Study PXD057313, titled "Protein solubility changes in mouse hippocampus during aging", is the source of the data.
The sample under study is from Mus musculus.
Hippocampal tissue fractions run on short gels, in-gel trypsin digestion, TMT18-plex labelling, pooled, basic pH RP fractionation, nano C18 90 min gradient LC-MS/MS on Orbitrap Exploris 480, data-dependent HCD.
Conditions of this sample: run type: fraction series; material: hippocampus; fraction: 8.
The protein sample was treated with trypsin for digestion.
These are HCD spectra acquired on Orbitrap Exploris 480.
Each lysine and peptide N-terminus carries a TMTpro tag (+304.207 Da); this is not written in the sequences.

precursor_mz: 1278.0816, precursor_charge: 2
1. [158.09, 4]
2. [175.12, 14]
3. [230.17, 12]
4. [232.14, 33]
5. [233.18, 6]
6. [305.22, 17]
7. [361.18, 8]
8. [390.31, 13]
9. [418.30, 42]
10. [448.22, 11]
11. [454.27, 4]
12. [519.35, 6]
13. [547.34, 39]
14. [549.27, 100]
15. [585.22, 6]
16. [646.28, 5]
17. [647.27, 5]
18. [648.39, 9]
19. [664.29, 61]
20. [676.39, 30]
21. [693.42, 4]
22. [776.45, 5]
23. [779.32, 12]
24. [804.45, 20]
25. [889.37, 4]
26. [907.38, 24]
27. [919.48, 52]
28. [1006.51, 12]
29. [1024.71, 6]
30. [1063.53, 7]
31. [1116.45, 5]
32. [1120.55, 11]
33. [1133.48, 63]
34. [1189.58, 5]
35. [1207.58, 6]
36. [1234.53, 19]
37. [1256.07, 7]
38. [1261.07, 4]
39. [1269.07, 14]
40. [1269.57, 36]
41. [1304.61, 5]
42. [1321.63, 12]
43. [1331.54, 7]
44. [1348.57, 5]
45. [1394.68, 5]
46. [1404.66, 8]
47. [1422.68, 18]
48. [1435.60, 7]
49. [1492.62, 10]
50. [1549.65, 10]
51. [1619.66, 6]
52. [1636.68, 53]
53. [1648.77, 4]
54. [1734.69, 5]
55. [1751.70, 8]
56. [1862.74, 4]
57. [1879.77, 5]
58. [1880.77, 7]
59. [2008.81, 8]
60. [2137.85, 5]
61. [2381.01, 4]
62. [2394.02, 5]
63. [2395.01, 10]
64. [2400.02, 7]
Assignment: LEEQDSGGSNTPEQDDTSEGR (99%)
Mods: only the fixed ones
Molecular formula: C94[13C]7H160N28[15N]2O47
Precursor mass error: +10.1 ppm
Intensity explained: 93%
Bonds covered: 19 of 20
Protein match: Microtubule-associated serine/threonine-protein kinase 1 (Mast1, Q9R1L5)
Location: 341-361
Species: Mus musculus
Precursor neutral mass: 2554.149 Da
Ions assigned: [(158.09, "y1-NH3"), (175.12, "y1"), (232.14, "y2"), (305.22, "intact tag"), (361.18, "y3"), (390.31, "a1"), (418.30, "b1"), (448.22, "y4"), (519.35, "a2"), (547.34, "b2"), (549.27, "y5"), (585.22, "internal PEQDD"), (646.28, "y6-H2O"), (647.27, "y6-NH3"), (648.39, "a3"), (664.29, "y6"), (676.39, "b3"), (776.45, "a4"), (779.32, "y7"), (804.45, "b4"), (889.37, "y8-H2O"), (907.38, "y8"), (919.48, "b5"), (1006.51, "b6"), (1063.53, "b7"), (1116.45, "y10-NH3"), (1120.55, "b8"), (1133.48, "y10"), (1189.58, "b9-H2O"), (1207.58, "b9"), (1234.53, "y11"), (1269.07, "prec-H2O²⁺"), (1269.57, "prec-NH3²⁺"), (1304.61, "b10-NH3"), (1321.63, "b10"), (1331.54, "y12-NH3"), (1348.57, "y12"), (1394.68, "a11"), (1404.66, "b11-H2O"), (1422.68, "b11"), (1435.60, "y13"), (1492.62, "y14"), (1549.65, "y15"), (1619.66, "y16-NH3"), (1636.68, "y16"), (1648.77, "b13"), (1734.69, "y17-NH3"), (1751.70, "y17"), (1862.74, "y18-NH3"), (1879.77, "y18"), (1880.77, "y18+i"), (2008.81, "y19"), (2137.85, "y20")]